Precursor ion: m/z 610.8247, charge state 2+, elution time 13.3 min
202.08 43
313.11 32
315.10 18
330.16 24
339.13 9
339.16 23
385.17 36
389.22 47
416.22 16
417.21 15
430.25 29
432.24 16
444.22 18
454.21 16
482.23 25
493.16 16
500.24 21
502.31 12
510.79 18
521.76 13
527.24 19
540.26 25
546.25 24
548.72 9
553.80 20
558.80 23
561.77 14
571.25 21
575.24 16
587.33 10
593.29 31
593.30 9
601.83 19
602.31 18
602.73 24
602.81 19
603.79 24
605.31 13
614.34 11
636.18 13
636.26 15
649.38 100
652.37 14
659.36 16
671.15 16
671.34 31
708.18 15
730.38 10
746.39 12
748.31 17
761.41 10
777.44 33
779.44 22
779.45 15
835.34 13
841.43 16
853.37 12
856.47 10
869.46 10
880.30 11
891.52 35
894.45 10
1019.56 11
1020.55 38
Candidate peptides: {"NSEIQFKQAR": 0.99}
Modifications: none; Calculated monoisotopic mass: 1219.6309 Da; Share of listed intensity explained: 27%; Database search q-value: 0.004; Organism: Cicer arietinum; Observed mass: 1219.635 Da; Peptide ends: one end was not made by the enzyme; Order not shown by the fragments: E3-I4, K7-R10
Peak annotations:
mz,ion
649.38,y5
389.22,y6++
202.08,b2
777.44,y6
313.11,b3-H2O
553.80,y9++
602.81,p-NH3++ isotope
601.83,p-H2O++
602.31,p-NH3++
502.31,y4
1019.56,y8

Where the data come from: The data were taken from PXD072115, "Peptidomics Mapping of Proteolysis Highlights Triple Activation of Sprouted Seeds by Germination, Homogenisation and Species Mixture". Instrument: timsTOF Pro.